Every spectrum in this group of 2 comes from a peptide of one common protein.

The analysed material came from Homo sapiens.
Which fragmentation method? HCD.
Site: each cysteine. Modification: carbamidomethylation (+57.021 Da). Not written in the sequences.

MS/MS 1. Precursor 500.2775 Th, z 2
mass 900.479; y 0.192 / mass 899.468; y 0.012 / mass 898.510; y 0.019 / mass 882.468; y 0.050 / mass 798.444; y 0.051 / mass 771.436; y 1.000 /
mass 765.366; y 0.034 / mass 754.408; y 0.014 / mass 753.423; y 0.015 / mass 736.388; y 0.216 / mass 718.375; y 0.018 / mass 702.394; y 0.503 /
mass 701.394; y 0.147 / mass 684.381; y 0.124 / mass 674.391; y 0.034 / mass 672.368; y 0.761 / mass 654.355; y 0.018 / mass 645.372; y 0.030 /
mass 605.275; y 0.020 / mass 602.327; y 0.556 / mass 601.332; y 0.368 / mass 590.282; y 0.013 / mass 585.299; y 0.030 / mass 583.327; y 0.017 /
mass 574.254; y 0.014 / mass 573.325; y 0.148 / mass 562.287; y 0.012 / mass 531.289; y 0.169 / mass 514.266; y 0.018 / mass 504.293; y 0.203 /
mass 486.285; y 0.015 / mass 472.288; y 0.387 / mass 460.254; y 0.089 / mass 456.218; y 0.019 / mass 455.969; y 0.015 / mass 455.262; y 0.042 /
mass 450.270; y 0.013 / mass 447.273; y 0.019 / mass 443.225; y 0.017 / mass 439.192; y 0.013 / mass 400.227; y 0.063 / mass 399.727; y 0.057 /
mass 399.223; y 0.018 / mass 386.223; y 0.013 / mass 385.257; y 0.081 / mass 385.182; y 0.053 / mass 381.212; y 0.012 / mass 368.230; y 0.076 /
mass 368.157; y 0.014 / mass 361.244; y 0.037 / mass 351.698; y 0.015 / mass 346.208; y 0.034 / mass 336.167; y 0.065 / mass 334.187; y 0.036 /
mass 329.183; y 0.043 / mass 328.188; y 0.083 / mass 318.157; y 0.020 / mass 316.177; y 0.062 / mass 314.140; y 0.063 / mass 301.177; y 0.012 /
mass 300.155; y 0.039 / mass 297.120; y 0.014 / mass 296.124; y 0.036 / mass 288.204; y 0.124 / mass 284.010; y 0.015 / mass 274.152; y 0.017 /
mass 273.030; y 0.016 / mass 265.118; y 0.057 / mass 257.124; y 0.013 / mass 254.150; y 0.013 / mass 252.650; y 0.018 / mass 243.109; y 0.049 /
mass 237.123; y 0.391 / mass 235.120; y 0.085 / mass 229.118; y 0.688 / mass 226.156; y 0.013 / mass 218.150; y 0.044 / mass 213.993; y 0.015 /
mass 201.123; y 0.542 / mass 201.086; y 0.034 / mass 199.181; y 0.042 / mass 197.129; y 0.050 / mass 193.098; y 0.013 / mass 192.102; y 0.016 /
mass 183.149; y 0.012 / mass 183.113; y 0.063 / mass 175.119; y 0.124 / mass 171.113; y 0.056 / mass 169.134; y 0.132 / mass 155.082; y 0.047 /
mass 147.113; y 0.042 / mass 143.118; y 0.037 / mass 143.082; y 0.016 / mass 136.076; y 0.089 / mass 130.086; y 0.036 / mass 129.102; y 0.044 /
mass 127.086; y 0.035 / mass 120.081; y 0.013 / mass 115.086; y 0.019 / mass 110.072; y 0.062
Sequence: VEVAESPLR
Confidence: very high
Assigned peaks: y7 at 771.436, y6 at 672.368, b2 at 229.118, a2 at 201.123, y4 at 472.288, y5 at 601.332, y8 at 900.479, y2 at 288.204, y1 at 175.119, b3 at 328.188, y3 at 385.257, y3-NH3 at 368.230, int VA at 171.113, y8-H2O at 882.468, y4-NH3 at 455.262, int EVA at 300.155, int VA-CO at 143.118, int AE at 201.086, b4 at 399.223, y6-H2O at 654.355, y5-H2O at 583.327, y7-H2O at 753.423, y7-NH3 at 754.408, y7^2 at 386.223, b4-H2O at 381.212

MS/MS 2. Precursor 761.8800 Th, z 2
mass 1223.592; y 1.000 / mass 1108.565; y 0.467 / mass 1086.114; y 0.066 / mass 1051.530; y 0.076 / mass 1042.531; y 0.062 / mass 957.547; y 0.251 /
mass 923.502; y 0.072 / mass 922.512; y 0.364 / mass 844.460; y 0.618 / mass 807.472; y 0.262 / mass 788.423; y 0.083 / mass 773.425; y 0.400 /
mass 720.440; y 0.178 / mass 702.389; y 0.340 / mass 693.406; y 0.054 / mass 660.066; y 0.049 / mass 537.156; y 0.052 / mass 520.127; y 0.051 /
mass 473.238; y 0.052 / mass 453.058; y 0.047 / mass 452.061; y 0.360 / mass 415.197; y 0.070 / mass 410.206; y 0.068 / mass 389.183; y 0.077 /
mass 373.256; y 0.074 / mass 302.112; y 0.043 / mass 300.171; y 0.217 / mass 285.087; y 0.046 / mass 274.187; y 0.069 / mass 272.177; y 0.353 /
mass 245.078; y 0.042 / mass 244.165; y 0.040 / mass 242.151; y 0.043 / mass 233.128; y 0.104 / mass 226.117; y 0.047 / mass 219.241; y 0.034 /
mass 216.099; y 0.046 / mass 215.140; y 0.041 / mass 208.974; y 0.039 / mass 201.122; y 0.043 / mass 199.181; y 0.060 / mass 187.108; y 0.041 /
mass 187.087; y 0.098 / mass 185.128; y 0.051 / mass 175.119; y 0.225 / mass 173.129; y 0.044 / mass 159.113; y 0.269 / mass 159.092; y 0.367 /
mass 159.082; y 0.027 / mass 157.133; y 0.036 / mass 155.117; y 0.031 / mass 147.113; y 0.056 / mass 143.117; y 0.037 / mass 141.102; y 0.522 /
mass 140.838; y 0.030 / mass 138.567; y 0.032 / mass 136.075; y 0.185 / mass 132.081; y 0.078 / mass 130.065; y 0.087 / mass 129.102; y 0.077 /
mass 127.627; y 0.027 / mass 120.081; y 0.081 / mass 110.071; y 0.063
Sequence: LWDGEDSSFLVVR
Confidence: very high
Assigned peaks: y11 at 1223.592, y10 at 1108.565, W immonium at 159.092, a2 at 272.177, y7 at 807.472, y1 at 175.119, b2 at 300.171, y6 at 720.440, F immonium at 120.081, y3 at 373.256, b3 at 415.197, y2 at 274.187, int WD at 302.112, int ED at 245.078

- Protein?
  Nuclear pore complex protein Nup88 (NUP88, Q99567).

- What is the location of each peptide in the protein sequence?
  LWDGEDSSFLVVR (70-82), VEVAESPLR (512-520).

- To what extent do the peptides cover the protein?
  They cover 3% of the protein, 22 of its 741 residues.